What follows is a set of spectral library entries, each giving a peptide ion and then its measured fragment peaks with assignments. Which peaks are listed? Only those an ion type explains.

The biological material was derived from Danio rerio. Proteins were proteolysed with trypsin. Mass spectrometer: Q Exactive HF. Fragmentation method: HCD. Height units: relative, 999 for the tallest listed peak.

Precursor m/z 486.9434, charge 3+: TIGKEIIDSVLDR
[
187.1446[999] a2
704.3593[530] y6
403.2305[348] y3
589.3319[289] y5
175.1195[223] y1
817.4433[214] y7
186.1242[181] int(GK)
215.1396[163] b2
642.3851[150] b6
1059.5730[140] y9
930.5270[132] y8
502.2998[126] y4
428.2527[111] int(IGKE)
622.8478[102] y11²⁺
315.1672[98] int(GKE)
400.2572[87] b4
297.1561[71] int(GKE-H2O)
290.1454[62] y2
686.3521[56] y6-H2O
529.3010[47] b5
1041.5564[36] y9-H2O
624.3705[28] b6-H2O
799.4316[26] y7-H2O
614.3864[24] a6
386.2038[24] y3-NH3
]
Chance of being right: 99%